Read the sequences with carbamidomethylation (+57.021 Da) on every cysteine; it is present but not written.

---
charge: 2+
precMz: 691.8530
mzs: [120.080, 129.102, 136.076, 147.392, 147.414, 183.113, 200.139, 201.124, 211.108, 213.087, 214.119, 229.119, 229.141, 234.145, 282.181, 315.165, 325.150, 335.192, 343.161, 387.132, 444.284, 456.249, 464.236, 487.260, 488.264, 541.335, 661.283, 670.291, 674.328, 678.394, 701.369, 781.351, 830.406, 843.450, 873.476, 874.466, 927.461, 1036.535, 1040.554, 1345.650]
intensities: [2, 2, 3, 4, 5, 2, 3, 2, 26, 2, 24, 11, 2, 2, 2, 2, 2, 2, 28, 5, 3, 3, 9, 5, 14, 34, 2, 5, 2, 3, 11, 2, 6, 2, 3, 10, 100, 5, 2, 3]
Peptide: [Acetyl]-SVNIPECPPSLK (high)
Chemical formula: C60H99N15O20S
Theoretical neutral mass: 1381.6912 Da
Bond coverage: 7 of 11
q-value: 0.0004
Protein's organism: Trichoplusia ni
Neutral mass: 1381.691 Da
Fragment ions: [(129.102, "y1-18"), (201.124, "a2"), (211.108, "b2-18"), (214.119, "internal VN"), (229.119, "b2"), (315.165, "a3"), (325.150, "b3-18"), (343.161, "b3"), (387.132, "internal PEC"), (444.284, "y4"), (456.249, "b4"), (464.236, "y8^2"), (541.335, "y5"), (701.369, "y6"), (830.406, "y7"), (927.461, "y8"), (1040.554, "y9")]

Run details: The study's record names Spodoptera frugiperda and Trichoplusia ni. Conditions of this sample: strain: High Five; material: cells; extract: tryptic peptides, high pH reversed-phase prefractionated; method: MaxQuant Andromeda peak list, HCD FTMS. Protease used: trypsin. The software merged each recognised isotope cluster into one peak at charge 1.